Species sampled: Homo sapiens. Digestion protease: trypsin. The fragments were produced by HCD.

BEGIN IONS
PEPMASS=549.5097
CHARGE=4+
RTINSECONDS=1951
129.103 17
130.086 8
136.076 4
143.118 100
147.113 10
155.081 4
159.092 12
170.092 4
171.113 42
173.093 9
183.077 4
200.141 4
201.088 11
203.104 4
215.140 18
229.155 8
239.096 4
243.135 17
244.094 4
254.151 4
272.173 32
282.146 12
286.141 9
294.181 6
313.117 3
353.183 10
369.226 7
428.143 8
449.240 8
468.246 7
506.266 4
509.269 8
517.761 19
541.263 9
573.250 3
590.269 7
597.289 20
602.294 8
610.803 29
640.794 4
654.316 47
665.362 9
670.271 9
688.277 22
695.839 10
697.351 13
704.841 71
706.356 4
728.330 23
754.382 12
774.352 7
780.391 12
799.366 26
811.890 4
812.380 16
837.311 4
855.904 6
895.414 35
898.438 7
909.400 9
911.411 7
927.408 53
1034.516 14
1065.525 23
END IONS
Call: LEENSDVTSWSEEKREEK (99%)
Modified residues: none | Chemical formula: C91H143N25O38 | Precursor mass error: +3.2 ppm | Explained intensity: 35% | Protein match: Centrosome-associated protein ALMS1 (ALMS1, Q8TCU4) | Protein positions: 3919-3936 | Precursor neutral mass: 2194.010 Da | Order not shown by the fragments: L1-E2, E3-S5, S11-R15
Interpreted peaks:
147.11 → y(1)
203.10 → y(3)++
1034.52 → y(8)
517.76 → y(8)++
610.80 → y(9)++
654.32 → y(10)++
704.84 → y(11)++
754.38 → y(12)++
811.89 → y(13)++
243.14 → b(2)
573.25 → b(5)
688.28 → b(6)
129.10 → y(1)-H2O
130.09 → y(1)-NH3
602.29 → y(9)-NH3++
695.84 → y(11)-H2O++
670.27 → b(6)-H2O
215.14 → a(2)
159.09 → Imm-W